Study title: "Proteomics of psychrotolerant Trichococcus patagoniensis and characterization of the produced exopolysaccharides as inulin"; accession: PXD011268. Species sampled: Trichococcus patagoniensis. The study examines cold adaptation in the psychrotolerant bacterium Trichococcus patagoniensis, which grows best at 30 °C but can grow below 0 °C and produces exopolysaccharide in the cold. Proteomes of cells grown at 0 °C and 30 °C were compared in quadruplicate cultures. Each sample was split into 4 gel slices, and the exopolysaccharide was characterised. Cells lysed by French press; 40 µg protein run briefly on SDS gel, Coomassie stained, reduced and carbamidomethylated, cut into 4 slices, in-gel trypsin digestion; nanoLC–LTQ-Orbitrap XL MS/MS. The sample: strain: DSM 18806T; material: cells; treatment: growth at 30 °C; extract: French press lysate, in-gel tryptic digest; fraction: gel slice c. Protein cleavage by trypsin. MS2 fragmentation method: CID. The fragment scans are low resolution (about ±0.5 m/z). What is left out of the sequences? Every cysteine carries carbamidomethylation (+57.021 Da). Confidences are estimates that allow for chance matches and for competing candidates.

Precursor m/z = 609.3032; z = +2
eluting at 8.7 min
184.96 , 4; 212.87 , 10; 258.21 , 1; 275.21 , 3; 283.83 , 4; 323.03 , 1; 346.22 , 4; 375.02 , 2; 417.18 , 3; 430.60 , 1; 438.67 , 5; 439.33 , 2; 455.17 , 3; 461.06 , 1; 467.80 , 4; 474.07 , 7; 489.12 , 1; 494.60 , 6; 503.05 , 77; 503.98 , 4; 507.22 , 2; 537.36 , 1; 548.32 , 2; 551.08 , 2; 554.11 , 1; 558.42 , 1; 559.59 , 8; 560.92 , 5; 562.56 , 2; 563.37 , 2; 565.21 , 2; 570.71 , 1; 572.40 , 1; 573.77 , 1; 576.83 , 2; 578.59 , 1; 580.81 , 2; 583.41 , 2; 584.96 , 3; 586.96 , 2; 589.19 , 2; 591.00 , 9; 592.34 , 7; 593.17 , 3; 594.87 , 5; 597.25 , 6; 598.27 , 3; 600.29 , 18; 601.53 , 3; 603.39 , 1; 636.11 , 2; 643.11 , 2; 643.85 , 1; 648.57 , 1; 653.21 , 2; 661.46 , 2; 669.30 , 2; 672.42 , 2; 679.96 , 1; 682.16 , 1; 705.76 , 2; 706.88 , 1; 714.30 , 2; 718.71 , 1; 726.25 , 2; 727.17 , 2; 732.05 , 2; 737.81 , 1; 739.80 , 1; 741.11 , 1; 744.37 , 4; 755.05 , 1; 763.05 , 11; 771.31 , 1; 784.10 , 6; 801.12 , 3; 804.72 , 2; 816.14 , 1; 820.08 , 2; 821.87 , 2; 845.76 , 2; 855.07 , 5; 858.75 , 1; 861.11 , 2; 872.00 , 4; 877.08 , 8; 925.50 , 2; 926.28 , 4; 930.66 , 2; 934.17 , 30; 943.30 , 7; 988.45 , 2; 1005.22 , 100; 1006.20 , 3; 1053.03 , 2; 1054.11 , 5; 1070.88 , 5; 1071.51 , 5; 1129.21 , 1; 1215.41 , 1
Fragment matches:
ion	m/z
y4	417.18
y5 +G	474.07
y7 +CE	763.05
y8 +N	877.08
y9 +G	934.17
y10 +A	1005.22
y10(2+)	503.05
y11(2+) +I	559.59
b2 +VI	212.87
b3 +A	283.83
b5 +GN	455.17
b8 +CEG	801.12
b9 +A	872.00
b10 +A	943.30
b7-18	726.25
b8-17	784.10
b9-17	855.07
b10-17	926.28
b11-17	1054.11
a2	184.96
prec-18(2+)	600.29
y10+i	1006.20
ID: VIAGNCEGAAQK (0.99)
Molecular formula: C49H84N16O18S
Mass error: +4.0 ppm
Intensity explained: 64%
Bonds covered: 9 of 11
Source protein: tRNA threonylcarbamoyladenosine biosynthesis protein TsaB (C8U37_12917, A0A2T5I990)
Residues: 98-109
Protein's organism: Trichococcus patagoniensis
Precursor neutral mass: 1216.592 Da
Stretches of unproven order: C6-E7, Q11-K12